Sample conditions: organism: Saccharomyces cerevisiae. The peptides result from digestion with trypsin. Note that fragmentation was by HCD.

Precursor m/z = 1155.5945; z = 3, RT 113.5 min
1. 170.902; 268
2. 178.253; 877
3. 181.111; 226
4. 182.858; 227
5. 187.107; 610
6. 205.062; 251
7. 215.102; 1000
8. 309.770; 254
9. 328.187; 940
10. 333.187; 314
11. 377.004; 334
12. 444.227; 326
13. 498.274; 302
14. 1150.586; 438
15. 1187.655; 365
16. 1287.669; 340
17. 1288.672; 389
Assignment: DVLLGYGM[Oxidation]INSGINIIFNNIHFVESNLQWK
Estimated probability: 60%
Not ruled out: nothing close
Precursor neutral mass: 3463.762 Da
Assignments: 187.107 (a2), 205.062 (int. GM[Oxidation]), 215.102 (b2), 328.187 (b3), 333.187 (y2), 444.227 (y3-NH3), 1150.586 (y9), 1287.669 (y10), 1288.672 (y10 iso1)